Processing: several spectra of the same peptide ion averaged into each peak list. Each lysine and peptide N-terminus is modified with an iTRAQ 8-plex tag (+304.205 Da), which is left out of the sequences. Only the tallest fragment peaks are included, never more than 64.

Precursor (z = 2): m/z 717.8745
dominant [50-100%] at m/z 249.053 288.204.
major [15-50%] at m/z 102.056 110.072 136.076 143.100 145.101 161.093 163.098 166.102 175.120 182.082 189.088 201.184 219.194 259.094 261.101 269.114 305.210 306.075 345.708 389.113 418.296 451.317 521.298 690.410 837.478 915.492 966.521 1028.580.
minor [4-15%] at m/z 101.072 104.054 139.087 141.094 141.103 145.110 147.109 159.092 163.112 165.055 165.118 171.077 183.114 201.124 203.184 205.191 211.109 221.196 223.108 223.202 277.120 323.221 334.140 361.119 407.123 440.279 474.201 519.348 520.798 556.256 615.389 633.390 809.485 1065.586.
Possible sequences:
* LTNGFEVTSY	99%
Calculated mass: 1433.7345 Da; Share of listed intensity explained: 29%; Backbone bonds with an ion: 9 of 9; From protein: Small ribosomal subunit protein uS12 (rpsL, P0A7S3); Location: 57-66; Taxon: Escherichia coli; Order not shown by the fragments: none
Assignments: y1+ at 182.08, y2+ at 269.11, b1+ at 418.30, b2+ at 519.35, b3+ at 633.39, b4+ at 690.41, b5+ at 837.48, b6+ at 966.52, b7+ at 1065.59, b3-H2O+ at 615.39, a5+ at 809.49, internal-GFE at 334.14, immonium E at 102.06, immonium Y at 136.08, tag ion at 305.21

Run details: Species sampled: Escherichia coli. MS/MS fragmentation: HCD.